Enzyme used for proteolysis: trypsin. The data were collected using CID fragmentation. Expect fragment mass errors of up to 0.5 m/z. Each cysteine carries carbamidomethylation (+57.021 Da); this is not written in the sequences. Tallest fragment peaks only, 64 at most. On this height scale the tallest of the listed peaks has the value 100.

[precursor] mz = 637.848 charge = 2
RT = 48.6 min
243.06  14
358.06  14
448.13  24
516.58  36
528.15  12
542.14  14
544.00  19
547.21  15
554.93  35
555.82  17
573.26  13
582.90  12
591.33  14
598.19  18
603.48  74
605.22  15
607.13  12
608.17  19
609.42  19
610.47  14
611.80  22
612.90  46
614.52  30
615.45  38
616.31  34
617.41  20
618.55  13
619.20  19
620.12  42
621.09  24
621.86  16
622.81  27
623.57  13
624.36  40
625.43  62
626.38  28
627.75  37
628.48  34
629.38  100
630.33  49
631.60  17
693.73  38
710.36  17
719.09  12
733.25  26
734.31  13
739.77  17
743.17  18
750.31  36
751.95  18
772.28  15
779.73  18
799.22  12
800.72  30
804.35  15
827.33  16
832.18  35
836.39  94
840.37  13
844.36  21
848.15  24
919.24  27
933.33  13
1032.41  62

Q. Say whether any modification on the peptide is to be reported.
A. No, none to report.

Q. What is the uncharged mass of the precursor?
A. It comes to 1273.681 Da, via (m/z − 1.00728) × 2.

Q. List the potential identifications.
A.
1. LEVEAVSVSDVK (99%)

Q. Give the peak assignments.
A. y4+ 448.13; y5+ 547.21; y7+ 733.25; y8+ 804.35; y9+ 933.33; y10+ 1032.41; y10++ 516.58; b2+ 243.06; b5+ 542.14; b8+ 827.33; b7-H2O+ 710.36; p-H2O++ 628.48; y7+ isotope 734.31

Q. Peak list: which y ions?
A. y4, y5, y7, y8, y9 and y10.

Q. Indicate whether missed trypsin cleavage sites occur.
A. No.